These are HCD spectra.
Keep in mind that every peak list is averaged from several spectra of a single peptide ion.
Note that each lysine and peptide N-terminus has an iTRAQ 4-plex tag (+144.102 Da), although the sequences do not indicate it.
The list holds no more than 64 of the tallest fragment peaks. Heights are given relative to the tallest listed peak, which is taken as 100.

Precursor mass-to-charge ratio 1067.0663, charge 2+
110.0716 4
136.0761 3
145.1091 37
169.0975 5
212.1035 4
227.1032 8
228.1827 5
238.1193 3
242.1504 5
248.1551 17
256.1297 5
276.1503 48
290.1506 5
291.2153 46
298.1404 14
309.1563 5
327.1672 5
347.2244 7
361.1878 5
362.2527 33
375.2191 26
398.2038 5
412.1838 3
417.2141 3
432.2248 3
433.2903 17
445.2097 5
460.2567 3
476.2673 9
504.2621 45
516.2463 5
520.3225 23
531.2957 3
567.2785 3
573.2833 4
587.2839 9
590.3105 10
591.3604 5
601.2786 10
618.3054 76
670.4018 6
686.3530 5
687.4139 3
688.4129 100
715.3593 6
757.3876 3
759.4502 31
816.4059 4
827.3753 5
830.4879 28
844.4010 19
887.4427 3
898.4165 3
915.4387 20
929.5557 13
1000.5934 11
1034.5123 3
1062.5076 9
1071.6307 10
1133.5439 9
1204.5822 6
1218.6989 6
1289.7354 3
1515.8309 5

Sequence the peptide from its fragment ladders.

Given a precursor m/z of 1067.0663 and a charge of 2+, the neutral mass equals 2132.118 Da.

Series: y; read from: C-terminus; start: water plus a proton (19.018):
y1 291.2153: +272.1975 = K(+144.10)
y2 362.2527: +71.0374 = A
y3 433.2903: +71.0376 = A
y4 520.3225: +87.0322 = S
y5 591.3604: +71.0379 = A
y6 688.4129: +97.0525 = P
y7 759.4502: +71.0373 = A
y8 830.4879: +71.0377 = A
y9 929.5557: +99.0678 = V
y10 1000.5934: +71.0377 = A
y11 1071.6307: +71.0373 = A
y12 1218.6989: +147.0682 = F
y13 1289.7354: +71.0365 = A
y15 1515.8309: +226.0955 = possibly E + P
How far from the last y ion to MH+? 617.29 = a gap (residues unknown)

Take a proton (1.007) as the start and read the b series from the N-terminus:
b1 276.1503: +275.1430 = M with the terminal +144.10
b2 375.2191: +99.0688 = V
b3 504.2621: +129.0430 = E
b4 618.3054: +114.0433 = N
b5 715.3593: +97.0539 = P
b6 844.4010: +129.0417 = E
b7 915.4387: +71.0377 = A
b8 1062.5076: +147.0689 = F
b9 1133.5439: +71.0363 = A
b10 1204.5822: +71.0383 = A

The peptide comes out as MVENPEAFAAVAAPASAAK, calculated mass 2132.118 Da.

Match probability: 99%
Interpreted peaks: {"291.2153": "y1", "362.2527": "y2", "433.2903": "y3", "520.3225": "y4", "591.3604": "y5", "688.4129": "y6", "759.4502": "y7", "830.4879": "y8", "929.5557": "y9", "1000.5934": "y10", "1071.6307": "y11", "1218.6989": "y12", "1289.7354": "y13", "1515.8309": "y15", "276.1503": "b1", "375.2191": "b2", "504.2621": "b3", "618.3054": "b4", "715.3593": "b5", "844.4010": "b6", "915.4387": "b7", "1062.5076": "b8", "1133.5439": "b9", "1204.5822": "b10", "670.4018": "y6-H2O", "601.2786": "b4-NH3", "827.3753": "b6-NH3", "898.4165": "b7-NH3", "248.1551": "a1", "347.2244": "a2", "476.2673": "a3", "590.3105": "a4", "816.4059": "a6", "887.4427": "a7", "1034.5123": "a8", "169.0975": "internal AP", "212.1035": "internal NP", "227.1032": "internal PE", "238.1193": "internal PAS-H2O", "242.1504": "internal AAV", "256.1297": "internal PAS", "290.1506": "internal AFA", "298.1404": "internal PEA", "327.1672": "internal APAS", "361.1878": "internal AFAA", "398.2038": "internal PASAA", "412.1838": "internal NPEA", "445.2097": "internal PEAF", "516.2463": "internal PEAFA", "587.2839": "internal PEAFAA", "145.1091": "tag ion"}